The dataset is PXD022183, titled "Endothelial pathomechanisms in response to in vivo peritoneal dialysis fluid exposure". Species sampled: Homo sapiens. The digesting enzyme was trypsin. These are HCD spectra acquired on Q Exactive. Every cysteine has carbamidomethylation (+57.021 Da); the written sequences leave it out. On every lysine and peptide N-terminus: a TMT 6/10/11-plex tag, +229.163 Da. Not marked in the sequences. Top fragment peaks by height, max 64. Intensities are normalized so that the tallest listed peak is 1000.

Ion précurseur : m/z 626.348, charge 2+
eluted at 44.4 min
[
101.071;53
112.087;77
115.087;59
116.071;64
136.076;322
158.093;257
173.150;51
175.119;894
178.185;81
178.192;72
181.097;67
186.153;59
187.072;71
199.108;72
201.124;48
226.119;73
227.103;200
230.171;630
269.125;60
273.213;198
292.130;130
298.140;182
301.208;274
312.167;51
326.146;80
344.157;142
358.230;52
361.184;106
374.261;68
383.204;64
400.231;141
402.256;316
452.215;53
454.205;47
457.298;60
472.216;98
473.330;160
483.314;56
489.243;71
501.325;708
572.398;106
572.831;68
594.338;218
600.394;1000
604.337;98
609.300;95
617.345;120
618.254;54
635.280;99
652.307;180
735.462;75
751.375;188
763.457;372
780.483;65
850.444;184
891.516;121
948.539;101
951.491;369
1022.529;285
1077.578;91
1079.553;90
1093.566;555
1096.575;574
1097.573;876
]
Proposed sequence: ATVVYQGER
Assignment confidence: 99%
Modified residues: only the fixed ones; Theoretical neutral mass: 1250.6822 Da; Share of listed intensity explained: 63%; Backbone bonds with an ion: 8 of 8; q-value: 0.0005
Ion assignments: 101.07 = Q immonium, 112.09 = R-NH3 immonium, 136.08 = Y immonium, 158.09 = y1-NH3, 175.12 = y1, 187.07 = int GE, 201.12 = int TV, 230.17 = intact tag, 273.21 = a1, 292.13 = int YQ, 301.21 = b1, 344.16 = y3-NH3, 361.18 = y3, 374.26 = a2, 402.26 = b2, 472.22 = y4-NH3, 473.33 = a3, 483.31 = b3-H2O, 489.24 = y4, 501.33 = b3, 572.40 = a4, 600.39 = b4, 617.35 = precursor-H2O^2, 635.28 = y5-NH3, 652.31 = y5, 735.46 = a5, 751.38 = y6, 763.46 = b5, 850.44 = y7, 891.52 = b6, 948.54 = b7, 951.49 = y8, 1077.58 = b8